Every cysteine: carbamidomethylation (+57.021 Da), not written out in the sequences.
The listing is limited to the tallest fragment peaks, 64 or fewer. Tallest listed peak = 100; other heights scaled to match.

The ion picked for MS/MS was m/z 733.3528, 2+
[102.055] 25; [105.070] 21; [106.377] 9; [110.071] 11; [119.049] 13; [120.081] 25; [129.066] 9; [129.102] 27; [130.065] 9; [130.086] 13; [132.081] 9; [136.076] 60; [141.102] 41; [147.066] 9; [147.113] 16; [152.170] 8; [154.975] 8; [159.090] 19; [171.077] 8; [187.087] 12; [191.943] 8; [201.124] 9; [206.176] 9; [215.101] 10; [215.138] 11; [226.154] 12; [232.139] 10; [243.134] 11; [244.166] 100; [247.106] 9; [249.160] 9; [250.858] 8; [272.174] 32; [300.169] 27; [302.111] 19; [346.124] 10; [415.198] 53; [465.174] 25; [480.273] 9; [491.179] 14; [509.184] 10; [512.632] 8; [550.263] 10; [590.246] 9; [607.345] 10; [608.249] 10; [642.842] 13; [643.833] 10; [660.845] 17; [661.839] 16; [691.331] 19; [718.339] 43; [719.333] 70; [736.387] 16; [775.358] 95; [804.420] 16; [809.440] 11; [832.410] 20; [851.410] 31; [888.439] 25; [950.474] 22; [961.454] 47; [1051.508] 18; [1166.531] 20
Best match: IWDYLGPSADNSK
Estimated probability: 99%
Formula: C66H96N16O22; Calculated monoisotopic mass: 1464.6885 Da; Precursor error: +1.7 ppm; Backbone bonds with an ion: 6 of 12; Order not fixed by the main ion series: I1-W2, P7-S12
Assignments: y1 = 147.11, y7 = 718.34, y8 = 775.36, y9 = 888.44, y10 = 1051.51, y11 = 1166.53, b2 = 300.17, b3 = 415.20, y1-H2O = 129.10, y1-NH3 = 130.09, a2 = 272.17, int(WDY) = 465.17, immonium Y = 136.08, immonium W = 159.09

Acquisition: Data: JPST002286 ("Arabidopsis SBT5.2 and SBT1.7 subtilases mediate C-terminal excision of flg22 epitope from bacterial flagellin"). Sample details: organism: Arabidopsis thaliana; strain: Columbia; material: native 2D gel piece of submerged culture medium; genotype: wild type; medium: B5 liquid medium with 1% sucrose; extract: in-gel Lys-C/trypsin digest; in-gel activity: highest active spot. Digestion protease: trypsin. These are HCD spectra acquired on Q Exactive.